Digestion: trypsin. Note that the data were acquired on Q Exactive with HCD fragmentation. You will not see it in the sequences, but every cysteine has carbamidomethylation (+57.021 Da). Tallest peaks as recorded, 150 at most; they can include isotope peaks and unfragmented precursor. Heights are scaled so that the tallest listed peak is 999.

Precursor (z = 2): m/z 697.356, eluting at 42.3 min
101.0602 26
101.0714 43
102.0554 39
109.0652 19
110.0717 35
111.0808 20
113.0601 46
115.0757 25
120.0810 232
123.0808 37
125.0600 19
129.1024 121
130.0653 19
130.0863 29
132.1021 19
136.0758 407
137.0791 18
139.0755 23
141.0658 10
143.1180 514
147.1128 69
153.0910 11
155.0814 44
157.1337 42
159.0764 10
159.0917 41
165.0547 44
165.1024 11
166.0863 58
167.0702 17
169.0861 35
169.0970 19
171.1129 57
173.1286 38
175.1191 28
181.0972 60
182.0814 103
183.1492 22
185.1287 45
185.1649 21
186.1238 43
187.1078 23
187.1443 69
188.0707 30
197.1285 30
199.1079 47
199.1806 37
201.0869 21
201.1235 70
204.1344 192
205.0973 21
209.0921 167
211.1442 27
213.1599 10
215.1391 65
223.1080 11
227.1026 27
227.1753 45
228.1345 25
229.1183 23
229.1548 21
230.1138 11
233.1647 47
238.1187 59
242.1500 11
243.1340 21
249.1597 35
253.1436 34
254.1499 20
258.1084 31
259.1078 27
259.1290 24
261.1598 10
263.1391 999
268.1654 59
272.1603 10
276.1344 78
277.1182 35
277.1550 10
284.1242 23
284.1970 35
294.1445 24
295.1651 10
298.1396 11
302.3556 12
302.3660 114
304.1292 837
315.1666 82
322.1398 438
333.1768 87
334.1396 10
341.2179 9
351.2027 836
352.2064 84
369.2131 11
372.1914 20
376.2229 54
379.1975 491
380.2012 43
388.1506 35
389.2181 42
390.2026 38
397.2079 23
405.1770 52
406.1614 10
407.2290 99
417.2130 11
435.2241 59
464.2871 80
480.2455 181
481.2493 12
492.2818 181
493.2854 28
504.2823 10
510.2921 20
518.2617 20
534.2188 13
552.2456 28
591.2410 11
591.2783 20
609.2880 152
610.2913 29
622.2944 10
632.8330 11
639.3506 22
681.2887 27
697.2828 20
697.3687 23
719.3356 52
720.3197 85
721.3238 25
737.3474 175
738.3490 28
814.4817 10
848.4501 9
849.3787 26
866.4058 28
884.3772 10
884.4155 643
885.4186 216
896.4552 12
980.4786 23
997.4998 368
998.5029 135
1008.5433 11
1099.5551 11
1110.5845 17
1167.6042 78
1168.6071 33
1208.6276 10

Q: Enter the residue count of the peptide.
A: Residues: 12.

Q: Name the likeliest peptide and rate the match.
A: EPGLLFQEFEGK 99%

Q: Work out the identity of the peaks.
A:
147.11: y1 +K
204.13: y2 +G
333.18: y3 +E
480.25: y4 +F
609.29: y5 +E
737.35: y6 +Q
884.42: y7 +F
997.50: y8 +L
1110.58: y9 +L
1167.60: y10 +G
632.83: y11^2 +P
227.10: b2 +EP
284.12: b3 +G
397.21: b4 +L
510.29: b5 +L
129.10: y1-18
130.09: y1-17
186.12: y2-18
187.11: y2-17
315.17: y3-18
591.28: y5-18
719.34: y6-18
720.32: y6-17
866.41: y7-18
980.48: y8-17
209.09: b2-18
379.20: b4-18
492.28: b5-18
639.35: b6-18
896.46: b8-18
102.06: a1
199.11: a2
369.21: a4
268.17: int. PGL
284.20: int. GLL
334.14: int. FEG
388.15: int. EFE-18
389.22: int. LFQ
405.18: int. FQE
406.16: int. EFE
518.26: int. LFQE
534.22: int. QEFE
552.25: int. FQEF
101.07: immonium Q
120.08: immonium F
380.20: b4-18 M+1
481.25: y4 M+1
493.29: b5-18 M+1
610.29: y5 M+1
721.32: y6-17 M+1
738.35: y6 M+1
885.42: y7 M+1
998.50: y8 M+1
1168.61: y10 M+1

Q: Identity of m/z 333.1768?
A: m/z 333.1768 is assigned as y3, that is, the last 3 residues (EGK), charge 1+.

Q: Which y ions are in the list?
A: y1, y2, y3, y4, y5, y6, y7, y8, y9, y10 and y11.

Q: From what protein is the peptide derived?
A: 2-oxoglutarate dehydrogenase E1 component (JBK99_07415, A0AAN5Q0B1), residues 280 to 291 (shared; other genes: 4).